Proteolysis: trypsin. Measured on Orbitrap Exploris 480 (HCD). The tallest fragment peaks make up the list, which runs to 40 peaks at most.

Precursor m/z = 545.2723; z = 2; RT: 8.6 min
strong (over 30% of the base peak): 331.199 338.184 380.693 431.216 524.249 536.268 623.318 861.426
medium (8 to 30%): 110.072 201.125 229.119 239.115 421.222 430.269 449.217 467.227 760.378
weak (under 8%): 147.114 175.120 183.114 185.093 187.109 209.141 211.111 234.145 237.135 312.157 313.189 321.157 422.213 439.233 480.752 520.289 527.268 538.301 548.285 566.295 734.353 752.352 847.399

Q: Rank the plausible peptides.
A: EVTHVGEYR (99%)

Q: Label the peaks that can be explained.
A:
110.072 → imm H
175.120 → y1
201.125 → a2
209.141 → internal HV-28
211.111 → b2-18
229.119 → b2
237.135 → internal HV
239.115 → internal TH
321.157 → y2-17
338.184 → y2
380.693 → y6^2
422.213 → y7-18^2
431.216 → y7^2
439.233 → a4
449.217 → b4-18
467.227 → b4
480.752 → y8^2
524.249 → y4
536.268 → precursor-18^2
538.301 → a5
548.285 → b5-18
566.295 → b5
623.318 → b6
734.353 → b7-18
760.378 → y6
861.426 → y7